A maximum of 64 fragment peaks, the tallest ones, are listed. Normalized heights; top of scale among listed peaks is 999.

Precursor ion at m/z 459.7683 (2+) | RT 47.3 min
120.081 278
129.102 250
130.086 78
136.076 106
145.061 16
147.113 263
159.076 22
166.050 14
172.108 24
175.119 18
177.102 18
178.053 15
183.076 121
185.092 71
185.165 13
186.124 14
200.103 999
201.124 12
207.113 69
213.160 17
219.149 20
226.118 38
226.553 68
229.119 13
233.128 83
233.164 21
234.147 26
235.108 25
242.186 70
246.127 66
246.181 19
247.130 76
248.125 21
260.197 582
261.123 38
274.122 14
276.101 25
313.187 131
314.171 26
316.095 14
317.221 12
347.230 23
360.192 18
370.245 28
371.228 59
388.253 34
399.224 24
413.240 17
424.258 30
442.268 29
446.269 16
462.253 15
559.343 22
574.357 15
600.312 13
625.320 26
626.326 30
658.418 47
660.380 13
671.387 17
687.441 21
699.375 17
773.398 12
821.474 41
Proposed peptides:
  PYVLEAVK: 99%
Modifications: none; Formula: C44H71N9O12; Cleavages seen: 7 of 7; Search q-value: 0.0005; Observed mass: 917.522 Da; Specificity: one end was not made by the enzyme
Annotation: y1 147.11; y2 246.18; y3 317.22; y4 446.27; y5 559.34; y6 658.42; y7 821.47; b2 261.12; b3 360.19; y1-H2O 129.10; y1-NH3 130.09; a2 233.13; immonium Y 136.08

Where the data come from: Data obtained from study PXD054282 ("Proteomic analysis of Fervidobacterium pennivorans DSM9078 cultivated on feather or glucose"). Species sampled: Fervidobacterium pennivorans DSM 9078. The sample: strain: DSM 9078; genome: CP003260. Proteins were digested with trypsin. Recorded on Orbitrap Exploris 480.